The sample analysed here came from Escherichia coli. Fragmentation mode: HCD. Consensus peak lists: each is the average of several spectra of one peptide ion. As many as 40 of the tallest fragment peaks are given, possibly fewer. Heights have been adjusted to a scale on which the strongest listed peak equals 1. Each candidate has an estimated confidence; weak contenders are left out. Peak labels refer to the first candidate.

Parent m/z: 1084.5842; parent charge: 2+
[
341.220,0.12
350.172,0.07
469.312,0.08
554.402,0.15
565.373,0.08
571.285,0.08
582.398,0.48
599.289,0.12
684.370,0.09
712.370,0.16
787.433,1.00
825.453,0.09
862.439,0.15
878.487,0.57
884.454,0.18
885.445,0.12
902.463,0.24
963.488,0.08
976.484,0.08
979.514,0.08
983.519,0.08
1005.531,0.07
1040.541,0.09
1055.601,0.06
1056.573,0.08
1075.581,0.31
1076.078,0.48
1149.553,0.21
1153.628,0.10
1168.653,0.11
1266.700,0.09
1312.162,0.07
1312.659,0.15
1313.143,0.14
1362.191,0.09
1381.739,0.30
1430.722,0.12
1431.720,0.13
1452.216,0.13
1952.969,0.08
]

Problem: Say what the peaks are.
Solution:
y6	787.433
y15++	878.487
precursor-NH3++	1076.078
precursor-H2O++	1075.581
b13	1381.739
y7	902.463
b6	712.370
b5	599.289
b11	1153.628
b10	1040.541
b7	825.453
b12	1266.700
a6	684.370
y17++	979.514
a5	571.285
b9	983.519

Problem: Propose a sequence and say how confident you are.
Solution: LPSDWLLSAGLIN[Deamidated]GRNVWR (confidence 0.99)